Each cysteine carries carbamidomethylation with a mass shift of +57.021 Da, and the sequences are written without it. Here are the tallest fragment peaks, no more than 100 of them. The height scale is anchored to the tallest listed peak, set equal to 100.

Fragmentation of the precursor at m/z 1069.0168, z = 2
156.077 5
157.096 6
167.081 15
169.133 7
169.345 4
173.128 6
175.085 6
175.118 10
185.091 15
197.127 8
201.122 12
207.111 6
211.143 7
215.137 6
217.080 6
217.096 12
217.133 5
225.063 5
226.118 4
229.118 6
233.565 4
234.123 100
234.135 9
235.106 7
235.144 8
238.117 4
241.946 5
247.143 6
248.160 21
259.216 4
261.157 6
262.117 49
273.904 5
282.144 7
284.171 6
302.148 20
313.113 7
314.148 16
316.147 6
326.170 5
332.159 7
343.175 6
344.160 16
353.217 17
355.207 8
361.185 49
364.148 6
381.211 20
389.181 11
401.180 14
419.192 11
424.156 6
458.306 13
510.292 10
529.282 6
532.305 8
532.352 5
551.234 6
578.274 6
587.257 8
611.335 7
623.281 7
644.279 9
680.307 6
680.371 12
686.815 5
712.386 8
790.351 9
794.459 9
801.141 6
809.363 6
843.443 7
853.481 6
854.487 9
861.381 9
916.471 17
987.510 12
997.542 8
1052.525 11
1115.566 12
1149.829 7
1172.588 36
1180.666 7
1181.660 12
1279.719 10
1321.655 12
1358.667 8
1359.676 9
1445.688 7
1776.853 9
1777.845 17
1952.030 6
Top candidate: NFVPSFSWGGAAGFTTYVTK (99%)
Molecular formula: C102H141N23O28; Theoretical neutral mass: 2136.0316 Da; Bond coverage: 12 of 19; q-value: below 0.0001; Observed mass: 2136.019 Da
Fragment ions:
- 234.123: a2
- 248.160: y2
- 262.117: b2
- 314.148: internal PSF-H2O
- 332.159: internal PSF
- 343.175: b3-H2O
- 344.160: b3-NH3
- 361.185: b3
- 419.192: internal PSFS
- 510.292: y4
- 611.335: y5
- 712.386: y6
- 916.471: y8
- 987.510: y9
- 1115.566: y11
- 1172.588: y12
- 1358.667: y13
- 1359.676: y13 13C
- 1445.688: y14
- 1776.853: y17
- 1777.845: y17 13C

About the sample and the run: The sample is from Flavobacterium johnsoniae UW101. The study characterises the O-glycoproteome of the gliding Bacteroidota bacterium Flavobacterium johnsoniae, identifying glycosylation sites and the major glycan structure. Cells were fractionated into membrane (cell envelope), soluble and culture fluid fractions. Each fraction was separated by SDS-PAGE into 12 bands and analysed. Conditions of this sample: strain: UW101; material: soluble fraction; extract: SDS-PAGE gel bands, trypsin digest. Digested with trypsin. Which instrument? Orbitrap Fusion Lumos.